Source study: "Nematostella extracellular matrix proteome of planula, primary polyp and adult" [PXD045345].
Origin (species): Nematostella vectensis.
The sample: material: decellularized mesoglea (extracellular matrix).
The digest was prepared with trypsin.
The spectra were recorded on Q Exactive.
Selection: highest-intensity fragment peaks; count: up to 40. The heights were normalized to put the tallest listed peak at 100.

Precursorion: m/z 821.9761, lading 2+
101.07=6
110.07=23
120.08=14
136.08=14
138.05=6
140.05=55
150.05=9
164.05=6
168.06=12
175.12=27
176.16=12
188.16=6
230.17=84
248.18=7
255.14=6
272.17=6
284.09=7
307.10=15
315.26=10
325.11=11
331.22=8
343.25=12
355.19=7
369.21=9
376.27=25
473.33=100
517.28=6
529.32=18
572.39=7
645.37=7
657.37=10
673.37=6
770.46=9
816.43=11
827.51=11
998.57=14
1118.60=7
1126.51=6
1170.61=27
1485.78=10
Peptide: (tmt)-IADQLLDGDPK(tmt) 99%
PTMs: a TMT 6/10/11-plex tag on the N-terminus and a TMT 6/10/11-plex tag on K11
Monoisotopic mass: 1641.9343 Da
Error: +2.0 ppm
Explained intensity: 50%
Bonds covered: 7 of 10
Species: Nematostella vectensis
Order not fixed by the main ion series: A2-D3, L6-D7, G8-D9
Assigned peaks:
- y1, 376.27
- y2, 473.33
- y4, 645.37
- b1, 343.25
- b3, 529.32
- b4, 657.37
- b5, 770.46
- b7, 998.57
- b9, 1170.61
- a1, 315.26
- imm Q, 101.07
- cleaved tag, 230.17